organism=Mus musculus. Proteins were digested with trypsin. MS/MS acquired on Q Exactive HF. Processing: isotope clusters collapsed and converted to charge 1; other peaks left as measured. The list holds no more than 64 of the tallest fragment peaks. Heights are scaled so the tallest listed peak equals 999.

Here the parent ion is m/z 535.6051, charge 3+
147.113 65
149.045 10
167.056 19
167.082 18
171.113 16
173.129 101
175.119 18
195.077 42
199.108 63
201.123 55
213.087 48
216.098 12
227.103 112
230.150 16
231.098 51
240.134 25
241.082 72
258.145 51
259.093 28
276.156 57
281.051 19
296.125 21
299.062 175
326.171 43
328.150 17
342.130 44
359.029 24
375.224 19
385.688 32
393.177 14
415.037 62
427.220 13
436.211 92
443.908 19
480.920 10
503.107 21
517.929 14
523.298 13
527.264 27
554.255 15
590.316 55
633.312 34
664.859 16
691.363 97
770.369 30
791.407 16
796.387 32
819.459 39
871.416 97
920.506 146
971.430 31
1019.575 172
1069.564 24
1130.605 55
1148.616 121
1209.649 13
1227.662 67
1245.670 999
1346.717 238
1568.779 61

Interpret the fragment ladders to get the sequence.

Precursor m/z 535.6051 at 3+ works out to 1603.793 Da neutral mass.

y ladder as read from the C-terminus, with water plus a proton (19.018) as the base:
y1 147.113: +128.095 = K
y2 276.156: +129.043 = E
y3 375.224: +99.068 = V
y5 590.316: +215.092 = perhaps N + T, or Q + S (order unknown)
y6 691.363: +101.047 = T
y7 819.459: +128.096 = K
y8 920.506: +101.047 = T
y9 1019.575: +99.069 = V
y10 1148.616: +129.041 = E
y11 1245.670: +97.054 = P
y12 1346.717: +101.047 = T
Remainder from the last y ion to MH+: 258.08 = perhaps E + E

So far the sequence reads <gap 258.08>TPEVTKT<gap 215.092>VEK, with masses in place of the unread parts.

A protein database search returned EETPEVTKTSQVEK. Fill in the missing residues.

Gap 258.08 -> EE (258.085)
Gap 215.092 -> SQ (215.091)
Calculated mass 1603.794 Da; observed 1603.793 Da.

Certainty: 99%
Identified fragments: 147.11: y1 | 171.11: internal TP-CO | 173.13: internal VT-CO | 199.11: internal TP | 201.12: internal VT | 216.10: internal SQ | 227.10: internal PE | 230.15: internal TK | 231.10: a2 | 241.08: b2-H2O | 258.15: y2-H2O | 259.09: b2 | 276.16: y2 | 326.17: internal PEV | 328.15: internal ETP | 342.13: b3-H2O | 375.22: y3 | 427.22: internal TPEV | 590.32: y5 | 664.86: y12-H2O++ | 691.36: y6 | 819.46: y7 | 920.51: y8 | 1019.58: y9 | 1130.61: y10-H2O | 1148.62: y10 | 1227.66: y11-H2O | 1245.67: y11 | 1346.72: y12